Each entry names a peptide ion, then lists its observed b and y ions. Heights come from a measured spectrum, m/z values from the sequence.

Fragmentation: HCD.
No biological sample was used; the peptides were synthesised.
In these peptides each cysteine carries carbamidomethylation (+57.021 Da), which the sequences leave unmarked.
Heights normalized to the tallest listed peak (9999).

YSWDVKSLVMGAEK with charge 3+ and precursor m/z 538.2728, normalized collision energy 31
147.113,2856 [y1] 251.103,3288 [b2]
268.131,159 [y5^2+] 276.155,1236 [y2]
347.193,820 [y3] 404.214,5561 [y4]
481.771,1659 [y9^2+] 531.305,2761 [y10^2+]
535.254,7416 [y5] 552.209,1144 [b4]
588.818,3769 [y11^2+] 634.323,4533 [y6]
681.858,7778 [y12^2+] 725.374,9999 [y13^2+]
747.407,2246 [y7] 834.439,9101 [y8]
866.404,714 [b7] 962.534,4013 [y9]
979.488,848 [b8] 1061.602,1334 [y10]
1078.557,244 [b9] 1176.629,1457 [y11]

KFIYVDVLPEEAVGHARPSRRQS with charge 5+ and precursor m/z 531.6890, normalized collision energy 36
106.050,305 [y1] 234.108,14 [y2]
276.171,67 [b2] 326.197,17 [b5^2+]
365.536,28 [y9^3+] 365.701,86 [y6^2+]
383.710,82 [b6^2+] 384.543,104 [y10^3+]
389.255,283 [b3] 390.210,75 [y3]
417.566,136 [y11^3+] 433.245,52 [b7^2+]
441.245,477 [y12^3+] 443.752,24 [y7^2+]
479.270,149 [y8^2+] 484.259,1512 [y13^3+]
527.273,1511 [y14^3+] 547.800,104 [y9^2+]
552.318,421 [b4] 559.624,9999 [y15^3+]
576.311,615 [y10^2+] 590.314,127 [b16^3+]
597.319,382 [y16^3+] 625.845,388 [y11^2+]
630.342,49 [y17^3+] 642.348,34 [b17^3+]
651.386,278 [b5] 661.363,620 [y12^2+]
667.356,30 [b11^2+] 668.684,38 [y18^3+]
725.885,1103 [y13^2+] 730.395,79 [y6]
766.413,1280 [b6] 790.406,939 [y14^2+]
838.932,182 [y15^2+] 865.482,1193 [b7]
978.566,112 [b8]

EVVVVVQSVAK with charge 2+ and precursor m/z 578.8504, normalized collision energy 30
147.113,2478 [y1] 218.150,635 [y2]
229.118,7348 [b2] 317.218,396 [y3]
328.187,3195 [b3] 404.250,1220 [y4]
427.255,1610 [b4] 526.324,480 [b5]
532.309,1847 [y5] 631.377,7148 [y6]
730.446,9999 [y7] 829.514,6513 [y8]
928.583,4428 [y9]

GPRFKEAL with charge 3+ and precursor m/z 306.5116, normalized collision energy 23
132.102,2416 [y1] 155.081,419 [b2]
156.095,235 [b3^2+] 203.139,439 [y2]
293.677,1045 [b5^2+] 311.183,667 [b3]
358.198,2512 [b6^2+] 382.227,1366 [y6^2+]
393.716,9999 [b7^2+] 430.753,2590 [y7^2+]
458.251,584 [b4] 460.277,241 [y4]
586.346,1307 [b5] 715.389,482 [b6]

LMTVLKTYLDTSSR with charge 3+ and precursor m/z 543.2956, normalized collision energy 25
175.119,30 [y1] 225.619,57 [y4^2+]
245.132,1279 [b2] 262.151,100 [y2]
283.132,37 [y5^2+] 339.674,32 [y6^2+]
346.180,288 [b3] 349.183,235 [y3]
445.248,100 [b4] 450.231,737 [y4]
535.777,590 [y9^2+] 558.332,60 [b5]
565.258,1164 [y5] 592.320,1499 [y10^2+]
641.854,943 [y11^2+] 678.342,480 [y6]
683.868,482 [b12^2+] 692.378,9999 [y12^2+]
757.898,1448 [y13^2+] 787.475,83 [b7]
841.405,274 [y7] 942.453,693 [y8]
950.538,173 [b8] 1070.548,163 [y9]
1183.632,110 [y10]

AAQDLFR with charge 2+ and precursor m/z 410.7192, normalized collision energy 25
143.081,4309 [b2] 175.119,1610 [y1]
271.140,575 [b3] 322.187,2575 [y2]
339.682,2524 [y5^2+] 375.201,1099 [y6^2+]
386.167,335 [b4] 435.271,2480 [y3]
499.251,32 [b5] 550.298,8778 [y4]
678.357,9999 [y5] 749.394,1498 [y6]

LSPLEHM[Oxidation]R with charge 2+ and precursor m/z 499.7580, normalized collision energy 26
175.119,50 [y1] 201.123,571 [b2]
294.632,26 [y4^2+] 298.176,40 [b3]
322.154,98 [y2] 351.174,118 [y5^2+]
399.700,9999 [y6^2+] 443.216,1451 [y7^2+]
459.213,327 [y3] 540.303,35 [b5]
588.256,569 [y4] 677.362,19 [b6]
701.340,261 [y5] 798.393,934 [y6]
824.397,8 [b7] 885.425,70 [y7]

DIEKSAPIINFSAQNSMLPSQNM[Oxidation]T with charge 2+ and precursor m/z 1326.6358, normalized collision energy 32
229.118,187 [b2] 267.101,326 [y2]
358.161,188 [b3] 381.144,854 [y3]
486.256,233 [b4] 509.202,392 [y4]
573.288,382 [b5] 596.234,325 [y5]
644.325,840 [b6] 693.287,9999 [y6]
741.378,69 [b7] 806.371,1476 [y7]
854.462,458 [b8] 858.434,66 [b16^2+]
937.412,90 [y8] 967.546,479 [b9]
1024.444,79 [y9] 1081.589,146 [b10]
1138.487,89 [y10] 1228.657,112 [b11]
1386.726,74 [b13]

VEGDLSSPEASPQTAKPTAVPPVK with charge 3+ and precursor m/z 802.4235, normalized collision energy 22
147.113,197 [y1] 229.118,3034 [b2]
286.140,836 [b3] 401.167,1932 [b4]
440.287,1122 [y4] 468.797,320 [y9^2+]
514.251,2163 [b5] 601.283,851 [b6]
667.396,837 [y13^2+] 688.315,1573 [b7]
710.912,588 [y14^2+] 746.430,361 [y15^2+]
808.493,598 [y8] 810.951,360 [y16^2+]
859.478,9999 [y17^2+] 902.994,6157 [y18^2+]
946.510,8393 [y19^2+] 983.492,286 [b20^2+]
1003.052,1450 [y20^2+] 1060.565,463 [y21^2+]
1089.076,3916 [y22^2+]

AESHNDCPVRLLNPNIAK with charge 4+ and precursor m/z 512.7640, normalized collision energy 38
147.113,9999 [y1] 201.087,3171 [b2]
218.150,7836 [y2] 270.114,319 [b5^2+]
271.668,3103 [y5^2+] 331.234,2195 [y3]
425.178,845 [b4] 445.277,1792 [y4]
539.221,1411 [b5] 542.330,3962 [y5]
583.754,3723 [b10^2+] 587.646,408 [y15^3+]
617.885,3178 [y11^2+] 640.296,2644 [b11^2+]
654.248,1548 [b6] 696.838,608 [b12^2+]
753.860,1391 [b13^2+] 812.435,596 [y14^2+]
814.278,1015 [b7]

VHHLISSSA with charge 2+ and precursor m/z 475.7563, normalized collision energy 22
177.087,9999 [y2] 237.135,1525 [b2]
264.119,2225 [y3] 344.200,1586 [b6^2+]
351.151,2973 [y4] 374.194,1592 [b3]
387.716,5507 [b7^2+] 426.222,1651 [y8^2+]
431.233,9706 [b8^2+] 464.235,2184 [y5]
487.278,3108 [b4] 577.319,596 [y6]
600.362,8344 [b5] 687.394,3508 [b6]
714.378,1368 [y7] 774.426,4829 [b7]
851.437,696 [y8]

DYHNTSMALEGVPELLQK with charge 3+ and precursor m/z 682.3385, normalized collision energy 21
147.113,471 [y1] 275.171,238 [y2]
364.221,2732 [y6^2+] 413.755,211 [y7^2+]
460.682,771 [b8^2+] 517.224,1323 [b9^2+]
563.329,183 [y10^2+] 581.745,2009 [b10^2+]
598.848,142 [y11^2+] 610.256,4013 [b11^2+]
659.790,1634 [b12^2+] 727.435,9999 [y6]
826.503,416 [y7] 849.320,284 [b7]
883.525,2229 [y8] 885.922,154 [b16^2+]
920.357,2478 [b8] 1012.567,1138 [y9]
1033.441,1065 [b9] 1162.483,289 [b10]
1219.505,2488 [b11] 1318.573,870 [b12]

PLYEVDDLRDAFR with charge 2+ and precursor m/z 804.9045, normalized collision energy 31
175.119,7240 [y1] 211.144,4975 [b2]
322.187,965 [y2] 374.207,2125 [b3]
389.222,4743 [y6^2+] 393.224,9999 [y3]
446.735,5341 [y7^2+] 503.250,4021 [b4]
504.249,896 [y8^2+] 508.251,1471 [y4]
553.783,3969 [y9^2+] 602.318,1322 [b5]
699.836,2998 [y11^2+] 717.345,4152 [b6]
717.849,616 [b12^2+] 756.378,2446 [y12^2+]
777.437,8144 [y6] 832.372,4128 [b7]
892.464,3549 [y7] 1007.490,1171 [y8]
1216.584,7470 [b10] 1235.601,608 [y10]
1287.622,600 [b11] 1398.665,710 [y11]
1434.690,3069 [b12]